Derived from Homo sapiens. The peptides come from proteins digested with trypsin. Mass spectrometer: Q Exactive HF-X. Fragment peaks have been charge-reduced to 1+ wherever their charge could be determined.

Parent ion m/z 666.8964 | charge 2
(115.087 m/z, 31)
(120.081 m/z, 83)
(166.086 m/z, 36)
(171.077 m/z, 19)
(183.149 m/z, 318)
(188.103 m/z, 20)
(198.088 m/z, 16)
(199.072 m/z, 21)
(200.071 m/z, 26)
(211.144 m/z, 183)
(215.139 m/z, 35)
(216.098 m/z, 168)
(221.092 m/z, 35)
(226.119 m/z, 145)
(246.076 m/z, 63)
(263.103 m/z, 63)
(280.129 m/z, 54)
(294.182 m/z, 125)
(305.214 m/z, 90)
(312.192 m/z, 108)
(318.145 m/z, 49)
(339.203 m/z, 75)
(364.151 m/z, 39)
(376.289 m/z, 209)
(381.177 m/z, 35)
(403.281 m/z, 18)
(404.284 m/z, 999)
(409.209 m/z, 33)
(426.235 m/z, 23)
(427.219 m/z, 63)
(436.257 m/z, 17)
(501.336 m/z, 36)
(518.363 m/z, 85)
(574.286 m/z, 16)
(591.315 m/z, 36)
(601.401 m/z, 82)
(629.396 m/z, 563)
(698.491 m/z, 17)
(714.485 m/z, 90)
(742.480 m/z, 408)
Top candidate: (tmtpro)-VPQLPITNF (0.99)
Calculated monoisotopic mass: 1331.7774 Da
Explained intensity: 90%
Cleavages seen: 7 of 8
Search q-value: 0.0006
Neutral mass: 1331.778 Da
Termini: one end was not made by the enzyme
Fragment ions: immonium F 120.081; y1 166.086; LP-28 internal 183.149; TN-28 internal 188.103; TN-18 internal 198.088; LP internal 211.144; IT internal 215.139; TN internal 216.098; PQ internal 226.119; y2-17 263.103; y2 280.129; PIT-18 internal 294.182; cleaved tag 305.214; PIT internal 312.192; PQL internal 339.203; y3-17 364.151; a1 376.289; y3 381.177; b1 404.284; PITN internal 426.235; PQLP internal 436.257; b2 501.336; y5-17 574.286; y5 591.315; a3 601.401; b3 629.396; a4 714.485; b4 742.480